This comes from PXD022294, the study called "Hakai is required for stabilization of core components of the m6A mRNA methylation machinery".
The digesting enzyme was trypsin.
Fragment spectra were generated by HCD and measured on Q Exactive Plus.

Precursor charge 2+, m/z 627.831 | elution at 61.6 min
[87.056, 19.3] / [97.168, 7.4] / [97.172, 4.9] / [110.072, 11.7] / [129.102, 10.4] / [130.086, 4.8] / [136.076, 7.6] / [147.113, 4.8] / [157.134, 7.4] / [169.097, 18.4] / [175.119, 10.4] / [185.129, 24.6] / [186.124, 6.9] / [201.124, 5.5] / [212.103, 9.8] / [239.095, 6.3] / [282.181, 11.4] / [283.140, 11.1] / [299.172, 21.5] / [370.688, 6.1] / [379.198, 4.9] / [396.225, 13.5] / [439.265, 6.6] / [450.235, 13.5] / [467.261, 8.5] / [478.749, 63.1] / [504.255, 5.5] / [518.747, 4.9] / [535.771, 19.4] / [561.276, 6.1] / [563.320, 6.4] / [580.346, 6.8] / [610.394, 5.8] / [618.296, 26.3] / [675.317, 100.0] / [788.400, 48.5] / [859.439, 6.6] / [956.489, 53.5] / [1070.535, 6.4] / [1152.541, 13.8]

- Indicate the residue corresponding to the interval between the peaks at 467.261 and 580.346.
  The match is leucine or isoleucine (L/I): gap 113.085, residue mass 113.084.

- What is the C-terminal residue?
  Arginine [R].

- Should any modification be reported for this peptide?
  The answer is no.

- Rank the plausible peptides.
  LANPALGGGGNTGR
Estimated probability: 0.99
Lower-ranked matches: nothing close

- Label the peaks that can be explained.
  175.12 → y1
504.26 → y5
561.28 → y6
618.30 → y7
675.32 → y8
788.40 → y9
859.44 → y10
956.49 → y11
478.75 → y11(2+)
1070.54 → y12
535.77 → y12(2+)
185.13 → b2
299.17 → b3
396.23 → b4
467.26 → b5
580.35 → b6
379.20 → b4-NH3
450.24 → b5-NH3
563.32 → b6-NH3
157.13 → a2
439.27 → a5
169.10 → int PA
212.10 → int NP
282.18 → int PAL
283.14 → int ANP
87.06 → imm. N

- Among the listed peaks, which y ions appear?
  y1, y5, y6, y7, y8, y9, y10, y11 and y12.

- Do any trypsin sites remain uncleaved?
  Zero.